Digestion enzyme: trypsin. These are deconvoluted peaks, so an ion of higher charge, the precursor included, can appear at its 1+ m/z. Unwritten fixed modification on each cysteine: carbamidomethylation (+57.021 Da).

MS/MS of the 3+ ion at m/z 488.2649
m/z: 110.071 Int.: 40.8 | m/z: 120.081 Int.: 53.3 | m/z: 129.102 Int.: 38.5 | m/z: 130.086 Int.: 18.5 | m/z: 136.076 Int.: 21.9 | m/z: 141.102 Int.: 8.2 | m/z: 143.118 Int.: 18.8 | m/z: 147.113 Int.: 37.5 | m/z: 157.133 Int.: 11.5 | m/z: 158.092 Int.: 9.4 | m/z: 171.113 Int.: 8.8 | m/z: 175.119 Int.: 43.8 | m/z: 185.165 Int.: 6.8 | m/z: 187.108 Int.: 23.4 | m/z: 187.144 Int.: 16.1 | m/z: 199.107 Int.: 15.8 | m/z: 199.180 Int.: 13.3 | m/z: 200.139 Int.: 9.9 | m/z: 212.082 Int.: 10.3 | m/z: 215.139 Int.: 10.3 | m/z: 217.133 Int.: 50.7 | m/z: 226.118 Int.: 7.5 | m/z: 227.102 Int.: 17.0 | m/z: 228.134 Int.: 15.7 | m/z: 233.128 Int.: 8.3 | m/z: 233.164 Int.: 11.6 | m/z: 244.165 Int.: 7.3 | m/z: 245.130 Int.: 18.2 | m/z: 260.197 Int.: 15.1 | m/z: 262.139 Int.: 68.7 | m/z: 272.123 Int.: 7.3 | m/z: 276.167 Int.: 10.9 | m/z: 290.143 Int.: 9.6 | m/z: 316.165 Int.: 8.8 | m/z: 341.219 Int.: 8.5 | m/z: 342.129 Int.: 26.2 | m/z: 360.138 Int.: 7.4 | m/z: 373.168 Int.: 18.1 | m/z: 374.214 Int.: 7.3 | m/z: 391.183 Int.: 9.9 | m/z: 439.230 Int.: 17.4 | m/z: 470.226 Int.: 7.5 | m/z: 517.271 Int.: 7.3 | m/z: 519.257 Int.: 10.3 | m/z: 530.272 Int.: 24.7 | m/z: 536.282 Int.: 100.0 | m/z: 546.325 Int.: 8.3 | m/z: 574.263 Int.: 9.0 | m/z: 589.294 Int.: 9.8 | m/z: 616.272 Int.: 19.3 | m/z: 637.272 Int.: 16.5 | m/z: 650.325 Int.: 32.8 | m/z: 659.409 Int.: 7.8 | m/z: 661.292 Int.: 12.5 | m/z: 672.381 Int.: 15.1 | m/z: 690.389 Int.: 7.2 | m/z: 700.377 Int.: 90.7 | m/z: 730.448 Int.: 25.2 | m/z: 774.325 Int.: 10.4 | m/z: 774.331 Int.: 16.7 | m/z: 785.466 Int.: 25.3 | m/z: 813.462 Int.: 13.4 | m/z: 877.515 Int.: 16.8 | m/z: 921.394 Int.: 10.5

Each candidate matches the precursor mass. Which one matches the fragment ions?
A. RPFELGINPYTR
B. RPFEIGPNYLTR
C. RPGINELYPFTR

RPFELGINPYTR, option A. b and y ions matched: 8 for A, 4 for B and 2 for C.

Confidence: 99%
Peak assignments: 120.081 immonium F, 136.076 immonium Y, 158.092 y1-NH3, 175.119 y1, 276.167 y2, 439.230 y3, 519.257 y4-NH3, 530.272 b4, 536.282 y4, 650.325 y5, 672.381 a6, 700.377 b6, 785.466 a7, 813.462 b7